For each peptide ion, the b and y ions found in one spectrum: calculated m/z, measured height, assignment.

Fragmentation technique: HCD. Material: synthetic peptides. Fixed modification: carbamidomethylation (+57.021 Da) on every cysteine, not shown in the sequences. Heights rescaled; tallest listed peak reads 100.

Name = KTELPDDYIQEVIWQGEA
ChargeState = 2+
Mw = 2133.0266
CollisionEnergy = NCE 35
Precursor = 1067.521
ProductMz	Int.	Ion
219.0975	12.8	y2
230.1499	12.8	b2
276.1190	10.6	y3
359.1925	19.2	b3
404.1776	78.7	y4
472.2766	100.0	b4
538.2689	10.6	b9++
590.2569	59.6	y5
602.2982	21.3	b10++
666.8195	61.7	b11++
684.3563	17.0	b6
703.3409	10.6	y6
716.3538	14.9	b12++
772.8958	2.1	b13++
799.3832	34.0	b7
865.9354	8.5	b14++
958.4755	2.1	b16++
962.4465	44.7	b8
1059.5105	4.3	y9
1075.5306	48.9	b9
1203.5892	17.0	b10
1332.6318	21.3	b11
1431.7002	10.6	b12

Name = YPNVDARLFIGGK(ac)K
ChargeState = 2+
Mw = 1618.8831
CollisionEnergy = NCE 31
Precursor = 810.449
ProductMz	Int.	Ion
147.1128	15.0	y1
261.1234	10.0	b2
317.2183	11.0	y2
374.2398	10.0	y3
375.1663	11.0	b3
431.2613	33.0	y4
474.2347	5.0	b4
516.3217	10.0	y9++
544.3453	10.0	y5
573.8351	1.0	y10++
589.2617	9.0	b5
623.3693	4.0	y11++
680.3908	13.0	y12++
691.4138	4.0	y6
728.9172	100.0	y13++
737.3961	6.0	b13++
804.4978	4.0	y7
816.3999	5.0	b7
929.4839	4.0	b8
1031.6360	25.0	y9
1076.5524	10.0	b9
1146.6630	25.0	y10
1189.6365	15.0	b10
1245.7313	8.0	y11
1246.6578	8.0	b11
1303.6793	11.0	b12
1359.7743	22.0	y12
1456.8270	4.0	y13
1473.7849	7.0	b13

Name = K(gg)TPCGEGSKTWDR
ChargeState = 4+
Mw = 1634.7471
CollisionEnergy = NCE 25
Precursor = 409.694
ProductMz	Int.	Ion
175.1190	8.0	y1
289.1401	3.0	y4++
290.1459	3.0	y2
344.1928	14.0	b2
353.1876	2.0	y5++
396.7036	2.0	y6++
425.2143	26.0	y7++
431.5278	100.0	y11+++
465.2104	3.0	y12+++
476.2252	8.0	y3
489.7356	8.0	y8++
518.2463	58.0	y9++
577.2729	18.0	y4
598.2617	40.0	y10++
601.2762	3.0	b4
646.7880	58.0	y11++
658.2977	2.0	b5
705.3679	4.0	y5
792.3999	1.0	y6
849.4213	5.0	y7
1035.4854	4.0	y9
1195.5160	1.0	y10